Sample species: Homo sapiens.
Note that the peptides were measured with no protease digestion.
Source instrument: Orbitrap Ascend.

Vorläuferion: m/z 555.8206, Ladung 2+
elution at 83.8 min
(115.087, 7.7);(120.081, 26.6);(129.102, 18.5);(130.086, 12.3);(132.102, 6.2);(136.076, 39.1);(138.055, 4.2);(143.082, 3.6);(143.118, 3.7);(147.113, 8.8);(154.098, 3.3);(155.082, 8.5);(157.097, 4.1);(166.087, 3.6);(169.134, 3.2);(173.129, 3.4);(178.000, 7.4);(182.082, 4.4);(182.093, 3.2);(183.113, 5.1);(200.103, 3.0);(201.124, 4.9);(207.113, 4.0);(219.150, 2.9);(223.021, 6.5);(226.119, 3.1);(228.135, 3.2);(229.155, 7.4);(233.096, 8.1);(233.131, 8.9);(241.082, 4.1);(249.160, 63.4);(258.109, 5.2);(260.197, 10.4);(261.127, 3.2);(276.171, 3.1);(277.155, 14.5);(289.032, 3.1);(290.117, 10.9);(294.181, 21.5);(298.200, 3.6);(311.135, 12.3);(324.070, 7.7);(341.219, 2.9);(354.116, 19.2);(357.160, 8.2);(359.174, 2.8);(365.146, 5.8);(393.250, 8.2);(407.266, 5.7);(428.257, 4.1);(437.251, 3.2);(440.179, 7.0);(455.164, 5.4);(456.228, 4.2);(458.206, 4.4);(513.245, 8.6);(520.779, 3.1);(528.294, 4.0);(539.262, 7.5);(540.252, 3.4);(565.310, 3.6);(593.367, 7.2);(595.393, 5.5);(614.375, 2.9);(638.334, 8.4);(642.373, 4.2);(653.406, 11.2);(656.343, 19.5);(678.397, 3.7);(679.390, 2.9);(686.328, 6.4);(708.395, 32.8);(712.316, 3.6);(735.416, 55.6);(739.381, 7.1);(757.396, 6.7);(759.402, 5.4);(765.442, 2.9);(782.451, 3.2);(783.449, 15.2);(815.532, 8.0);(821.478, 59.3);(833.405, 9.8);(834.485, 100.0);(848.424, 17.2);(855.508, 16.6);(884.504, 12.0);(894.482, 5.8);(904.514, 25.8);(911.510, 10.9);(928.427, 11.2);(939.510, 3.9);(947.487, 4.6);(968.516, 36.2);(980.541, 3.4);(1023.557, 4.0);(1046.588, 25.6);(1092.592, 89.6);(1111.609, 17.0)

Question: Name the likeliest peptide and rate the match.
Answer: YIVGLQVRY (0.99)

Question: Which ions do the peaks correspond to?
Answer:
| m/z | ion |
|---|---|
| 182.082 | y1+ |
| 437.251 | y3+ |
| 565.310 | y4+ |
| 678.397 | y5+ |
| 735.416 | y6+ |
| 834.485 | y7+ |
| 277.155 | b2+ |
| 249.160 | a2+ |
| 341.219 | int LQV |
| 136.076 | immonium Y |